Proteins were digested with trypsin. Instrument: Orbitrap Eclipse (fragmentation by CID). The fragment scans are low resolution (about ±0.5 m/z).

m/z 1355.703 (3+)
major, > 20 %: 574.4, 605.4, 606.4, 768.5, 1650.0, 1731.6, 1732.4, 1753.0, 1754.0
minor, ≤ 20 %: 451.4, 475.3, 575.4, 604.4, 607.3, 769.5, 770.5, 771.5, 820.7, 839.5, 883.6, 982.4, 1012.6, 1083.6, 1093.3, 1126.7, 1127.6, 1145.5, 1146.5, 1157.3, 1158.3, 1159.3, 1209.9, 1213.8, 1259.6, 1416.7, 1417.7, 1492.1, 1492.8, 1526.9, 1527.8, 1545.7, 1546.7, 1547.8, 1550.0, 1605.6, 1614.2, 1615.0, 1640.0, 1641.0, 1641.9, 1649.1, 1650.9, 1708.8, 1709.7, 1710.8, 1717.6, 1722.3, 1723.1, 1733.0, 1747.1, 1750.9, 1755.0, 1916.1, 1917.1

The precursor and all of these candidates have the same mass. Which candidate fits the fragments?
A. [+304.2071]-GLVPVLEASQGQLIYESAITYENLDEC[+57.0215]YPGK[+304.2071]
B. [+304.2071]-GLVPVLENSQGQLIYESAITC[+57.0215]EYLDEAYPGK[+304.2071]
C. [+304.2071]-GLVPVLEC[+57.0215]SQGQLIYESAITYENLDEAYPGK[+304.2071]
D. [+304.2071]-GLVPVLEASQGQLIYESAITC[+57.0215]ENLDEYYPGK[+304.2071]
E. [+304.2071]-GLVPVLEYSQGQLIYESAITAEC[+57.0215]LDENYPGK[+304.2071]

Option: B; peptide: [+304.2071]-GLVPVLENSQGQLIYESAITC[+57.0215]EYLDEAYPGK[+304.2071]. In terms of matched b and y ions, the counts are 12 for A, 18 for B, 12 for C, 12 for D and 10 for E.

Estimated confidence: almost certain
Fragment assignments: 451.4 (y1), 475.3 (b2), 574.4 (b3), 575.4 (b3+i), 605.4 (y3), 606.4 (y3+i), 768.5 (y4), 769.5 (y4+i), 839.5 (y5), 883.6 (b6), 1012.6 (b7), 1083.6 (y7), 1093.3 (b18-H2O^2), 1126.7 (b8), 1127.6 (b8+i), 1157.3 (y17^2), 1417.7 (y22-H2O^2), 1526.9 (b12), 1640.0 (b13), 1753.0 (b14), 1754.0 (b14+i), 1916.1 (b15), 1917.1 (y14-NH3)